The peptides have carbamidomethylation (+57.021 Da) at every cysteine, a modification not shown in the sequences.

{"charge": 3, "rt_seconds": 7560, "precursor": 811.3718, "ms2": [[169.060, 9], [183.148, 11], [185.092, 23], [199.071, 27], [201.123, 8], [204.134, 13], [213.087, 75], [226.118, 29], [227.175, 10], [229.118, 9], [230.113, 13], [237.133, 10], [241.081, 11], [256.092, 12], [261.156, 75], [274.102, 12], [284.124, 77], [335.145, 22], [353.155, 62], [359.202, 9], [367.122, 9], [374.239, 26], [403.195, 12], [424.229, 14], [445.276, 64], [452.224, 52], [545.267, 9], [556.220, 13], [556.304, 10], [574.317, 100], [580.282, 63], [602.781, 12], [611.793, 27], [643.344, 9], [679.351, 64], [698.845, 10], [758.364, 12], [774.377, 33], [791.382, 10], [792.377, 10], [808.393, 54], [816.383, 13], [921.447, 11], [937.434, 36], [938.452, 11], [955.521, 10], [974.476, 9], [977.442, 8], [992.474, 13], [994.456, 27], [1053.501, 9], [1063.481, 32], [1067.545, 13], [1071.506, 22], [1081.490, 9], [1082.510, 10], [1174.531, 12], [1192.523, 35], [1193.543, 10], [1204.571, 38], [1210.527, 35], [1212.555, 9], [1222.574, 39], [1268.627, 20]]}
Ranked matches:
1) SQHVQVEEGSEPDAFW[+31.9898]EALGGK (prob. 90%)
Modifications: dioxidation on W16
Chemical formula: C105H154N28O39
Monoisotopic mass: 2431.0928 Da
Precursor mass error: +0.3 ppm
Matched intensity: 79%
Backbone bonds with an ion: 14 of 21
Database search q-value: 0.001
Protein match: Gelsolin (Gsn, P13020)
Location: 625-646
Taxon: Mus musculus
Explained peaks:
574.317 → y6
284.124 → int. PDA
213.087 → int. PD
261.156 → y3
445.276 → y5
679.351 → b6
580.282 → b5
353.155 → b3
808.393 → b7
452.224 → b4
1222.574 → y11
1204.571 → y11-H2O
937.434 → b8
1192.523 → b11-H2O
1210.527 → b11
774.377 → y7-H2O
1063.481 → b10-H2O
994.456 → b9
199.071 → b2-NH3
611.793 → y11^2+
374.239 → y4
185.092 → int. PD-CO
335.145 → b3-H2O
424.229 → a4
204.134 → y2
992.474 → y9-H2O
602.781 → y11-H2O^2+
274.102 → int. EGS
256.092 → int. EGS-H2O
921.447 → y8-H2O
556.304 → y6-H2O
237.133 → int. HV
229.118 → int. VE
1081.490 → b10
1053.501 → a10
201.123 → int. VE-CO

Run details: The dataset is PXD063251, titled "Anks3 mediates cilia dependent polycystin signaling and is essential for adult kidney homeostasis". The sample material stems from Mus musculus. Sample conditions: strain: Pkd1 flox/flox; Pax8rtTA; TetOCre; material: primary kidney cell culture; extract: anti-Anks3 immunoprecipitate, 75 kDa gel band. Peptides were produced with trypsin as the protease. Instrument used: Q Exactive Plus.